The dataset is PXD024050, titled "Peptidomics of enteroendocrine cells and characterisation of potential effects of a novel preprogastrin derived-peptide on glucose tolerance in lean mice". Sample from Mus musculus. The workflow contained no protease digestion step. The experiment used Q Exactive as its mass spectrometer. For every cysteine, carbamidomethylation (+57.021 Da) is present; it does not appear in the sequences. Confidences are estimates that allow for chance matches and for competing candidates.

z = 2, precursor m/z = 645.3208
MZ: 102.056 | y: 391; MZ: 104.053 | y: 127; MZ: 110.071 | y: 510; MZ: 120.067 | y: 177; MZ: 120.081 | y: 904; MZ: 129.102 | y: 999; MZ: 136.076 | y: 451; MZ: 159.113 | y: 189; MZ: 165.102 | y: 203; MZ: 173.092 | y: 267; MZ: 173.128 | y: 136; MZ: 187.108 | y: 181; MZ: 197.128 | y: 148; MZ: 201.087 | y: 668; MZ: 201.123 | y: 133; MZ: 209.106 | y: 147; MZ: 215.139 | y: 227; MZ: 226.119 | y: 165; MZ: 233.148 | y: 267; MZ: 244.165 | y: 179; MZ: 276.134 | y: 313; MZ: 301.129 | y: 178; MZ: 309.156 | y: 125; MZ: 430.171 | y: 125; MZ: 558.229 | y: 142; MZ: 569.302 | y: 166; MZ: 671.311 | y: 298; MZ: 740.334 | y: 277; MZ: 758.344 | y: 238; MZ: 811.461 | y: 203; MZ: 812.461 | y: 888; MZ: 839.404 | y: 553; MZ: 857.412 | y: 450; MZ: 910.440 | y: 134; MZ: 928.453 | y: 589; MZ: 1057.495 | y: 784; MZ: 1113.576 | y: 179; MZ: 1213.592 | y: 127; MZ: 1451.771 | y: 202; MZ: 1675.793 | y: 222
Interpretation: YHEQLSVAEIT, probability 99%
Calculated mass: 1288.6299 Da | Precursor error: -2.2 ppm | Cleavages seen: 9 of 10
Peak annotations: y1-18 (102.056), imm H (110.071), y1 (120.067), imm Y (136.076), internal SV-28 (159.113), internal AE-28 (173.092), internal LS-28 (173.128), internal SV (187.108), internal AE (201.087), internal LS (201.123), y2-18 (215.139), y2 (233.148), b2 (301.129), b3 (430.171), b4 (558.229), b5 (671.311), b6-18 (740.334), b6 (758.344), b7-18 (839.404), b7 (857.412), b8-18 (910.440), b8 (928.453), b9 (1057.495)